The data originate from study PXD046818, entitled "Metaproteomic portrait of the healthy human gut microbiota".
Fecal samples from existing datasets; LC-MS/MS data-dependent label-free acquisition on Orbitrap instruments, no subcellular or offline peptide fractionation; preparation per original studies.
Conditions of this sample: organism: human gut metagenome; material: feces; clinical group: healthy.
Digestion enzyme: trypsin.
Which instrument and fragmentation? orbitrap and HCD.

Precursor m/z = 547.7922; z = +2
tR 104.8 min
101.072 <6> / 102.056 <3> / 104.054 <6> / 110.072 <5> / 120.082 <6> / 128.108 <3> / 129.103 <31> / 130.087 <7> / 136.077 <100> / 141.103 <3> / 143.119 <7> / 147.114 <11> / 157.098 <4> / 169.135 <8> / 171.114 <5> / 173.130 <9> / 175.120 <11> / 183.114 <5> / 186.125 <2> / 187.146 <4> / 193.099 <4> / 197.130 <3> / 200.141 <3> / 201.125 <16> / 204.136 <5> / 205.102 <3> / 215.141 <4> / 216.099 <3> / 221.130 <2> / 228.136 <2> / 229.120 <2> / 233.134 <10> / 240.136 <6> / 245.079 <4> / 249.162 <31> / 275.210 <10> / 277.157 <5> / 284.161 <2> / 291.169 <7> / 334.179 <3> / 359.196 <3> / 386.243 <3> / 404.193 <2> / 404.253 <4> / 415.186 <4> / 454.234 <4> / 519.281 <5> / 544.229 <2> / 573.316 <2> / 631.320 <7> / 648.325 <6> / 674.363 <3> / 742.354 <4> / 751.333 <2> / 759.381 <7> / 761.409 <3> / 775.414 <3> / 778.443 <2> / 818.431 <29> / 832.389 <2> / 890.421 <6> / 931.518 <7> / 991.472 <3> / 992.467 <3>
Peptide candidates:
#1 YLGLEDEKK [99%]
Mods: none | Formula: C49H79N11O17 | Calculated mass: 1093.5655 Da | Intensity explained: 58% | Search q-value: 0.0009 | Neutral mass: 1093.570 Da
Marked peaks:
101.072 <6> none / 102.056 <3> E immonium / 104.054 <6> none / 110.072 <5> none / 120.082 <6> none / 128.108 <3> none / 129.103 <31> y1-18 / 130.087 <7> y1-17 / 136.077 <100> Y immonium / 141.103 <3> none / 143.119 <7> int. LG-28 / 147.114 <11> y1 / 157.098 <4> none / 169.135 <8> none / 171.114 <5> int. LG / 173.130 <9> none / 175.120 <11> none / 183.114 <5> none / 186.125 <2> none / 187.146 <4> none / 193.099 <4> none / 197.130 <3> none / 200.141 <3> none / 201.125 <16> none / 204.136 <5> none / 205.102 <3> none / 215.141 <4> none / 216.099 <3> none / 221.130 <2> none / 228.136 <2> none / 229.120 <2> none / 233.134 <10> none / 240.136 <6> none / 245.079 <4> int. ED / 249.162 <31> a2 / 275.210 <10> y2 / 277.157 <5> b2 / 284.161 <2> none / 291.169 <7> none / 334.179 <3> b3 / 359.196 <3> none / 386.243 <3> y3-18 / 404.193 <2> none / 404.253 <4> y3 / 415.186 <4> int. GLED / 454.234 <4> none / 519.281 <5> y4 / 544.229 <2> none / 573.316 <2> none / 631.320 <7> none / 648.325 <6> y5 / 674.363 <3> none / 742.354 <4> none / 751.333 <2> none / 759.381 <7> none / 761.409 <3> y6 / 775.414 <3> none / 778.443 <2> none / 818.431 <29> y7 / 832.389 <2> none / 890.421 <6> none / 931.518 <7> y8 / 991.472 <3> none / 992.467 <3> none